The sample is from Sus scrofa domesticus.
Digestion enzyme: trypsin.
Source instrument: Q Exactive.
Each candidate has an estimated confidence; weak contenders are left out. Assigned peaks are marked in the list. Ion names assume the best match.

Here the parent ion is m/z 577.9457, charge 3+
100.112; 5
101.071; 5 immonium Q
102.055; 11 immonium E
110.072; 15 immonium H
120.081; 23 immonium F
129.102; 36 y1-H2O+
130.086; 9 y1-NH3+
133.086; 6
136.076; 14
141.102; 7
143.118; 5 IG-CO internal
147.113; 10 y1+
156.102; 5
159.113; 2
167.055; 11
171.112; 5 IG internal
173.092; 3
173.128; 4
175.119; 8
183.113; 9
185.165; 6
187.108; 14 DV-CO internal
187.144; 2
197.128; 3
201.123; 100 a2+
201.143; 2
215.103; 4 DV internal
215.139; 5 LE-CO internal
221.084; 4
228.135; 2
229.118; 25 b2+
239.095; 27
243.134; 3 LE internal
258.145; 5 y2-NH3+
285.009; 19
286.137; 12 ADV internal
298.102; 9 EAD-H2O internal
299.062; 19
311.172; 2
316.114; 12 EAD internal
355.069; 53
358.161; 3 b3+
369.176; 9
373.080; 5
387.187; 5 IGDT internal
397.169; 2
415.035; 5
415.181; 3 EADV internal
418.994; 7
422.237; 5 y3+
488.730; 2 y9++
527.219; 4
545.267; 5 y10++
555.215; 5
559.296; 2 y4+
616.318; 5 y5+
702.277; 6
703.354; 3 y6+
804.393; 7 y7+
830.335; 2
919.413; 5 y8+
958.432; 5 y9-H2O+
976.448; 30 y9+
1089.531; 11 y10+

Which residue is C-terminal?
That is lysine (K).

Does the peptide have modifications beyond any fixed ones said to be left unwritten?
No.

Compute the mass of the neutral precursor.
1730.815 Da = 3 × (m/z − 1.00728).

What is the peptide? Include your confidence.
#1 DLEADVIGDTSGHFQK, 99%

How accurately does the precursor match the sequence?
The expected m/z is 577.9443, making the error +2.4 ppm.